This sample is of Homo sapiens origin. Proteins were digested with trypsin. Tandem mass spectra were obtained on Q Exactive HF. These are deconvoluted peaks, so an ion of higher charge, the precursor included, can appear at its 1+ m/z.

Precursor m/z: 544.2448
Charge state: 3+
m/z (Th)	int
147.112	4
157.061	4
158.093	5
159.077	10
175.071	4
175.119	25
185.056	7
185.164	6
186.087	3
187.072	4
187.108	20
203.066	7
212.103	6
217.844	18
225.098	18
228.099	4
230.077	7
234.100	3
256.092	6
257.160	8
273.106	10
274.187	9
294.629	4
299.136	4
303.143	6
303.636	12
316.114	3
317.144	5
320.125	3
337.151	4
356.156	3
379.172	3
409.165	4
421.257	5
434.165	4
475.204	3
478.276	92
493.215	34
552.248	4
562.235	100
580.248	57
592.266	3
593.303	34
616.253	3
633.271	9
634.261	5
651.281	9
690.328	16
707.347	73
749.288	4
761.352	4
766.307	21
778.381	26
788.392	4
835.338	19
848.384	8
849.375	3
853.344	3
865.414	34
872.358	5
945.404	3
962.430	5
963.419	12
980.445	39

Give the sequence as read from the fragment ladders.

Converting the precursor at m/z 544.2448 (3+) to neutral mass gives 1629.713 Da.

y series, reading in from the C-terminus, initial value water plus a proton (19.018):
y1 175.119: +156.101 = R
y2 274.187: +99.068 = V
y3 421.257: +147.070 = F
y4 478.276: +57.019 = G
y5 593.303: +115.027 = D
y6 707.347: +114.044 = N
y7 778.381: +71.034 = A
y8 865.414: +87.033 = S
y9 980.445: +115.031 = D
Gap between the last y ion and the whole peptide (MH+): 650.27 = residues left unassigned

From a start of one proton (1.007), the b ions read from the N-terminal end:
b2 225.098: +224.091 = a gap consistent with H + S
b4 379.172: +154.074 = a gap consistent with G + P
b5 493.215: +114.043 = N
b6 580.248: +87.033 = S
b7 651.281: +71.033 = A
b8 766.307: +115.026 = D
b9 853.344: +87.037 = S

What the steps support is [224.091 Da][154.074 Da]NSADSANDGFVR; they leave the rest open.

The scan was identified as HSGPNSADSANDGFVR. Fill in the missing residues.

HS weighs 224.091, for the gap of 224.091.
GP weighs 154.074, for the gap of 154.074.
The peptide's calculated mass is 1629.713 Da.

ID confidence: 99%
Peak annotations: 158.093 y1-NH3, 159.077 internal-SA, 175.071 internal-DS-CO, 175.119 y1, 185.056 internal-DS-H2O, 186.087 internal-AN, 187.072 internal-AD, 203.066 internal-DS, 212.103 internal-PN, 225.098 b2, 230.077 internal-ND, 257.160 y2-NH3, 274.187 y2, 299.136 internal-PNS, 317.144 b7-H2O++, 320.125 internal-DGF, 356.156 internal-SGPN, 379.172 b4, 421.257 y3, 434.165 internal-NDGF, 475.204 b5-H2O, 478.276 y4, 493.215 b5, 552.248 a6, 562.235 b6-H2O, 580.248 b6, 593.303 y5, 633.271 b7-H2O, 634.261 b7-NH3, 651.281 b7, 707.347 y6, 749.288 b8-NH3, 761.352 y7-NH3, 766.307 b8, 778.381 y7, 835.338 b9-H2O, 848.384 y8-NH3, 853.344 b9, 865.414 y8, 962.430 y9-H2O, 963.419 y9-NH3, 980.445 y9